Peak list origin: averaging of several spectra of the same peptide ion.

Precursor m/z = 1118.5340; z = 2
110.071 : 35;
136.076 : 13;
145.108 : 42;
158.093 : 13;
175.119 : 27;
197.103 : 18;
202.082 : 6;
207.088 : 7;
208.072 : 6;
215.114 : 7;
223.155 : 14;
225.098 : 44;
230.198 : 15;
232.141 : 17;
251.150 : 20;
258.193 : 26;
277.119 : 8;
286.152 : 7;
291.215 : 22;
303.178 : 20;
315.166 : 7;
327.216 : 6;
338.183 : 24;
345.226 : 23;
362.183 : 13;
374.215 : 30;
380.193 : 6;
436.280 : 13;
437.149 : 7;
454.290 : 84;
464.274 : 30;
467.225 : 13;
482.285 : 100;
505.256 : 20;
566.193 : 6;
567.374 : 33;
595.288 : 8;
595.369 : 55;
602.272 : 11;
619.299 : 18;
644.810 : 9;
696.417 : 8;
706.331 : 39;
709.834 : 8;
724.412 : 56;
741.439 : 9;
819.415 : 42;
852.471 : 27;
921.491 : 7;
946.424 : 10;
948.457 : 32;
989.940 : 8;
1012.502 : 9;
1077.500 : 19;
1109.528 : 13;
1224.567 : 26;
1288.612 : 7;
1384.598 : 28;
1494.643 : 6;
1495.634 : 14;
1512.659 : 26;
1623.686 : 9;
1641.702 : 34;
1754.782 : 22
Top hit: [iTRAQ4plex]-ISHLEQC[Carbamidomethyl]FEELSNMAAGR (prob. 0.99)
Explained intensity: 94% | Bonds covered: 17 of 17
Labelled peaks:
110.071 : 35 (immonium H);
136.076 : 13 (?);
145.108 : 42 (whole tag);
158.093 : 13 (y1-NH3);
175.119 : 27 (y1);
197.103 : 18 (internal SH-CO);
202.082 : 6 (internal SN);
207.088 : 7 (internal SH-H2O);
208.072 : 6 (?);
215.114 : 7 (y2-NH3);
223.155 : 14 (internal HL-CO);
225.098 : 44 (internal SH);
230.198 : 15 (a1);
232.141 : 17 (y2);
251.150 : 20 (internal HL);
258.193 : 26 (b1);
277.119 : 8 (internal FE);
286.152 : 7 (y3-NH3);
291.215 : 22 (?);
303.178 : 20 (y3);
315.166 : 7 (internal LSN);
327.216 : 6 (b2-H2O);
338.183 : 24 (internal SHL);
345.226 : 23 (b2);
362.183 : 13 (internal HLE-H2O);
374.215 : 30 (y4);
380.193 : 6 (internal HLE);
436.280 : 13 (?);
437.149 : 7 (internal C[Carbamidomethyl]FE);
454.290 : 84 (a3);
464.274 : 30 (b3-H2O);
467.225 : 13 (internal SHLE);
482.285 : 100 (b3);
505.256 : 20 (y5);
566.193 : 6 (internal C[Carbamidomethyl]FEE);
567.374 : 33 (a4);
595.288 : 8 (?);
595.369 : 55 (b4);
602.272 : 11 (y6-NH3);
619.299 : 18 (y6);
644.810 : 9 (b9++);
696.417 : 8 (a5);
706.331 : 39 (y7);
709.834 : 8 (?);
724.412 : 56 (b5);
741.439 : 9 (?);
819.415 : 42 (y8);
852.471 : 27 (b6);
921.491 : 7 (?);
946.424 : 10 (y16++);
948.457 : 32 (y9);
989.940 : 8 (y17++);
1012.502 : 9 (b7);
1077.500 : 19 (y10);
1109.528 : 13 (prec-H2O++);
1224.567 : 26 (y11);
1288.612 : 7 (b9);
1384.598 : 28 (y12);
1494.643 : 6 (y13-H2O);
1495.634 : 14 (y13-NH3);
1512.659 : 26 (y13);
1623.686 : 9 (y14-H2O);
1641.702 : 34 (y14);
1754.782 : 22 (y15)

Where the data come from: In terms of species, the sample is from Plasmodium falciparum. The experiment used HCD for fragmentation.